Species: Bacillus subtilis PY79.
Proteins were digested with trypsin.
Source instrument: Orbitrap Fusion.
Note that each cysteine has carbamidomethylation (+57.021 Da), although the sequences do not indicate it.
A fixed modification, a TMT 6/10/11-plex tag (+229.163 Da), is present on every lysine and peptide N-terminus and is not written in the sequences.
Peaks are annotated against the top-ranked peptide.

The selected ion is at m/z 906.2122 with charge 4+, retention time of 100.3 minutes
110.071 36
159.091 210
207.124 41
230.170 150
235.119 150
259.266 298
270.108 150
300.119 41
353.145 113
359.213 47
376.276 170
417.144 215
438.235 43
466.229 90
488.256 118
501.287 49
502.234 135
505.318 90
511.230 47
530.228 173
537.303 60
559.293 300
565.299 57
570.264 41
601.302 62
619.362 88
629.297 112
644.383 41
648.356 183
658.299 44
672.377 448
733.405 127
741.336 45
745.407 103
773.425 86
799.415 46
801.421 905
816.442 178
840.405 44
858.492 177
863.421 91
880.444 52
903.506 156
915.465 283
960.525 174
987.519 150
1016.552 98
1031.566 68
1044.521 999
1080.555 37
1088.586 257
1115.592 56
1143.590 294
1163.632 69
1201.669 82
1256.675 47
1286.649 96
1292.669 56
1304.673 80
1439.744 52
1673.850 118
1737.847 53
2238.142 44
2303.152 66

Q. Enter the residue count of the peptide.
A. Residue count: 27.

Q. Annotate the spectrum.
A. 376.276: y1, 505.318: y2, 619.362: y3, 733.405: y4, 880.444: y5, 1080.555: y7, 1737.847: y12, 359.213: b1, 488.256: b2, 559.293: b3, 672.377: b4, 801.421: b5, 1044.521: b7, 1143.590: b8, 1256.675: b9, 816.442: y5-CH4SO, 863.421: y5-NH3, 1016.552: y7-CH4SO, 1163.632: y8-CH4SO, 1292.669: y9-CH4SO, 1439.744: y10-CH4SO, 1673.850: y12-CH4SO, 644.383: a4, 773.425: a5, 1115.592: a8, 207.124: int(PH-CO), 235.119: int(PH), 270.108: int(PGD), 417.144: int(PGDM(+15.99)), 511.230: int(PHFE), 530.228: int(PGDM(+15.99)I), 629.297: int(PGDM(+15.99)IV), 658.299: int(PHFEF), 110.071: imm(H), 159.091: imm(W), 230.170: intact tag

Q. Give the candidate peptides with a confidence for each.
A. EEALEWGVLPGDM(+15.99)IVPHFEFTVM(+15.99)NNEK (good, 90%)

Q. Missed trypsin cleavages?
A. No missed cleavages.